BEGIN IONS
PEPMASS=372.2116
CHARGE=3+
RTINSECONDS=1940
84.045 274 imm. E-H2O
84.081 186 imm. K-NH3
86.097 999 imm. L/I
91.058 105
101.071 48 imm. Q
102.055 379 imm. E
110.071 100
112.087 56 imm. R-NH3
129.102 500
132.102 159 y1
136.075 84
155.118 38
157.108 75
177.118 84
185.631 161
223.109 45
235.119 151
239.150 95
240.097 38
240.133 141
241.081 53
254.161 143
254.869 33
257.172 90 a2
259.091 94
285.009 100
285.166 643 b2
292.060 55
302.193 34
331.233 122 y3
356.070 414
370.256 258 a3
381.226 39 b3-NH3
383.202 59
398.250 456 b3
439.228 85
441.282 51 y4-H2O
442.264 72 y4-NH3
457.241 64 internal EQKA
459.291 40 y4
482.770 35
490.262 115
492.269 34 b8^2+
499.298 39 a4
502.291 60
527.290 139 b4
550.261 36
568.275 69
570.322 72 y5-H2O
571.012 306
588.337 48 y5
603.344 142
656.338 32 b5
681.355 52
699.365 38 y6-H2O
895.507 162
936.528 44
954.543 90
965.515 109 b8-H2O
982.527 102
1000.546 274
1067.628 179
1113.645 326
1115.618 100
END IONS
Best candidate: RQIEEQKAL
Match probability: 0.99
Other possibilities: none
PTMs: none; Theoretical neutral mass: 1113.6142 Da; Bonds covered: 6 of 8; Protein: Sentrin-specific protease 1 (SENP1, Q9P0U3); Protein's organism: Homo sapiens

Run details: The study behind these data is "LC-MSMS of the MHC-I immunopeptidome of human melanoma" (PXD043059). The sample is from Homo sapiens. Sample conditions: extract: MHC class I immunoprecipitated peptides. The peptides were not produced by a protease digestion step. The measurements were made on orbitrap.